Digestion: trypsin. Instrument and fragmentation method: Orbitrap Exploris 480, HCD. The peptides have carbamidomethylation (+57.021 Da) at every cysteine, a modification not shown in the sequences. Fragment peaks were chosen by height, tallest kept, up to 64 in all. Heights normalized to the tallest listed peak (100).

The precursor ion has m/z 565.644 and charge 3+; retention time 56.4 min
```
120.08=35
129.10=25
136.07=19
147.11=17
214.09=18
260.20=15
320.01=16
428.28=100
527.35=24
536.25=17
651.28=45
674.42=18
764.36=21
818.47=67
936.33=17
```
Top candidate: FM[+15.9949]LQDLLGSFVPALK (confidence 0.99)
Modified residues: oxidation on M2 | Formula: C80H127N17O21S | Monoisotopic mass: 1693.9113 Da | Explained intensity: 84% | Bonds covered: 9 of 14 | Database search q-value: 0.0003
What each peak is: y1 = 147.11; y2 = 260.20; y4 = 428.28; y5 = 527.35; y6 = 674.42; y8 = 818.47; b4 = 536.25; b5 = 651.28; b6 = 764.36; y1-18 = 129.10; imm. F = 120.08